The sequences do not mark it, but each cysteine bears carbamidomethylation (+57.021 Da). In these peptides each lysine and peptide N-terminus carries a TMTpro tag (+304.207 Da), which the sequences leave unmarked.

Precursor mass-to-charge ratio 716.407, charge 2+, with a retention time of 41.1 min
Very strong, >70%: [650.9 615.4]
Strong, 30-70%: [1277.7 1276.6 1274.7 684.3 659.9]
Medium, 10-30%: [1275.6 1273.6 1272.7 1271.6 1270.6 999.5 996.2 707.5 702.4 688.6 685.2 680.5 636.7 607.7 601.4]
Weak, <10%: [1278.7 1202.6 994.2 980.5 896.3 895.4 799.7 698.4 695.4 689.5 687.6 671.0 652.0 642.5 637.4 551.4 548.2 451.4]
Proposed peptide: QLRPACAQAL
Assignment confidence: 99%
Mods: only the fixed ones
Matched intensity: 37%
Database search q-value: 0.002
From protein: Mitochondrial Rho GTPase 2 (RHOT2, Q8IXI1)
Residues the ladder does not order: L2-R3, A5-A7
Marked peaks:
551.4 b7^2
615.4 b8^2
650.9 b9^2
684.3 b3-H2O
702.4 b3
707.5 parent-H2O^2
799.7 b4
999.5 y9

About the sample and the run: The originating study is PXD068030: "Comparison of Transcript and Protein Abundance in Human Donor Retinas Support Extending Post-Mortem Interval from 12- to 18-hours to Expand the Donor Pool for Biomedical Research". Taxonomy: Homo sapiens. Conditions of this sample: material: retina (macular punch inferior to fovea); mixed in multiplex: post-mortem interval 12 h and 18 h, 7 donors; fraction: high pH fraction 22% acetonitrile. Cleaved with trypsin. Spectra from Orbitrap Eclipse, fragmentation method CID. Fragments were measured at unit resolution, so match them within 0.5 m/z.